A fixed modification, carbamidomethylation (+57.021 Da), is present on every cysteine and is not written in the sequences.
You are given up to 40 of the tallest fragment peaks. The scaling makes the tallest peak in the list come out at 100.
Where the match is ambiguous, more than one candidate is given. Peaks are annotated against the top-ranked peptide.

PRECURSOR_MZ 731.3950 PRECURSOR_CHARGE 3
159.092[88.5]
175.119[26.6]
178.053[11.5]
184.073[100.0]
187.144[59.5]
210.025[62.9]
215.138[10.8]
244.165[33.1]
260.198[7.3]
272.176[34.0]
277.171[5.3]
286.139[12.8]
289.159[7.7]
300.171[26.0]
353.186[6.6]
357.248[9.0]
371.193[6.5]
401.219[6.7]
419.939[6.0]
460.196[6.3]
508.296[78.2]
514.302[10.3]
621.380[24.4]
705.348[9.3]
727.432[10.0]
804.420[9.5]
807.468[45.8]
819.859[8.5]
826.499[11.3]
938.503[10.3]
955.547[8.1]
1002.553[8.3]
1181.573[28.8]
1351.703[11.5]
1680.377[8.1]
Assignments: imm W (159.092), y4 (508.296), a2 (187.144), y6 (807.468), internal LW-CO (272.176), y9 (1181.573), y1 (175.119), internal LW (300.171), y5 (621.380), internal LDG (286.139), y11 (1351.703), b2 (215.138), b4 (514.302), y7 (938.503), b3 (401.219)
Putative peptide: TLWLVLDGIDQMWLPVHR
ID confidence: 0.99
Molecular formula: C103H158N26O25S
Theoretical neutral mass: 2191.1612 Da
Error: +0.9 ppm
Explained intensity: 59%
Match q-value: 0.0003
Precursor neutral mass: 2191.163 Da

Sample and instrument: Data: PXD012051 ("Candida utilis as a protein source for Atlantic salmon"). Source species: Salmo salar. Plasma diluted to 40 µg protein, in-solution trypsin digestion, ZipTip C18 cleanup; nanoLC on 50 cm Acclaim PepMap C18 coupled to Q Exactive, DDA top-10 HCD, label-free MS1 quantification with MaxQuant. Protein cleavage by trypsin. Instrument | Q Exactive.